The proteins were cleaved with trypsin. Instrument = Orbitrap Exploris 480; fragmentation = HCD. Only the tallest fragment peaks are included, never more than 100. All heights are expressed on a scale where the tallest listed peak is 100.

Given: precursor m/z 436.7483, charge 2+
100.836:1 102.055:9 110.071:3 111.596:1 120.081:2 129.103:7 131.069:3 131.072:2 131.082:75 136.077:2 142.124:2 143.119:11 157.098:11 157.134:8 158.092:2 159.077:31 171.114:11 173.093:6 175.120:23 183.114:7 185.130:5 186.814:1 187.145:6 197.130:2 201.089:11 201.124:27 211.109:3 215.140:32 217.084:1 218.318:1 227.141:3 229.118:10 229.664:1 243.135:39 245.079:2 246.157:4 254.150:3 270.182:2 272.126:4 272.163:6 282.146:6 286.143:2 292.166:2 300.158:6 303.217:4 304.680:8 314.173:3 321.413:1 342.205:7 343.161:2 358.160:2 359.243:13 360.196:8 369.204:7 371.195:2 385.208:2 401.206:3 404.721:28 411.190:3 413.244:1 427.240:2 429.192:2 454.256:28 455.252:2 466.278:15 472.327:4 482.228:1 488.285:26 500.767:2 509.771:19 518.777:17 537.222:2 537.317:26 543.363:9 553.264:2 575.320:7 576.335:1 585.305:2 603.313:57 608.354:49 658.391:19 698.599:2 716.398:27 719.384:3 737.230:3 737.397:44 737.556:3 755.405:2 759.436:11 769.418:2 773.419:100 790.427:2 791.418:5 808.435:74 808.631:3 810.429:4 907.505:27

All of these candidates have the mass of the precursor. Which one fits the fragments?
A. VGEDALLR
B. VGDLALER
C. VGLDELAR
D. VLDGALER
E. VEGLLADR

Select C (VGLDELAR).

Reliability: confident
Peak identities: 102.055 (imm. E) | 129.103 (a2+) | 157.098 (b2+) | 158.092 (y1-NH3+) | 175.120 (y1+) | 246.157 (y2+) | 270.182 (b3+) | 286.143 (internal GLD) | 314.173 (internal ELA) | 358.160 (internal LDE) | 359.243 (y3+) | 385.208 (b4+) | 488.285 (y4+) | 585.305 (y5-H2O+) | 603.313 (y5+) | 716.398 (y6+) | 755.405 (y7-H2O+) | 773.419 (y7+)
Probable second peptide in the scan: SALEVAEAAYKR, charge 3, m/z 436.57; its peaks: 159.077 (b2+) | 272.163 (b3+) | 303.217 (y2+) | 401.206 (b4+) | 466.278 (y3+) | 537.317 (y4+) | 608.354 (y5+) | 737.397 (y6+) | 808.435 (y7+) | 907.505 (y8+)